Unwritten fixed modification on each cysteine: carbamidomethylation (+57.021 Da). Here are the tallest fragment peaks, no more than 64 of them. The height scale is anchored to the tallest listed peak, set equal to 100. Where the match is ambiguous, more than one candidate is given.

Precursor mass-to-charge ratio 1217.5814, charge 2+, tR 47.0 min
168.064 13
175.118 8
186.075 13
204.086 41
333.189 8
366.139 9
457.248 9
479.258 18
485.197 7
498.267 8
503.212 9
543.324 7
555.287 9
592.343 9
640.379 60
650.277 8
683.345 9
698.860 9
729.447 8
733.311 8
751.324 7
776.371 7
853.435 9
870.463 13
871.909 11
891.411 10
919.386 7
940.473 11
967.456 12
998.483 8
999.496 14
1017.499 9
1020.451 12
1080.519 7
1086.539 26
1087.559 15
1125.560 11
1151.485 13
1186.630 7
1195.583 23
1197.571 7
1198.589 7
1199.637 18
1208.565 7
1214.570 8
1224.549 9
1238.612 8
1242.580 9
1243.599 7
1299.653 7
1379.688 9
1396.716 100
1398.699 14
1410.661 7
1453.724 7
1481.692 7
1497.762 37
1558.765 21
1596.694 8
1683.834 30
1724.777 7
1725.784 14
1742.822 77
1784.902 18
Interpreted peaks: 175.118 (y1), 485.197 (b6-H2O), 498.267 (y4), 503.212 (b6), 555.287 (y5), 650.277 (b7), 683.345 (y6), 698.860 (y14²⁺), 733.311 (b8-H2O), 751.324 (b8), 919.386 (b9-H2O), 940.473 (y9), 1020.451 (b10-H2O), 1208.565 (precursor-H2O²⁺), 1299.653 (y13), 1379.688 (y14-NH3), 1396.716 (y14), 1497.762 (y15), 1683.834 (y16), 1784.902 (y17)
Best match: DASGATFTWTPSSGKSAVQGPPER
Chance of being right: 0.99
Modified residues: none
Chemical formula: C105H160N30O37
Theoretical neutral mass: 2433.1561 Da
Bonds covered: 11 of 23
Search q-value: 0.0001
Source protein: Immunoglobulin heavy constant alpha 2 (IGHA2, P01877)
Organism: Homo sapiens

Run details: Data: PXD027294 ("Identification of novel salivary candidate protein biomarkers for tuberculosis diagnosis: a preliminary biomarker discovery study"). This one is from Homo sapiens. Sample details: material: saliva. Proteolysis was carried out with trypsin. For these measurements the instrument was Q Exactive and fragmentation was done by HCD.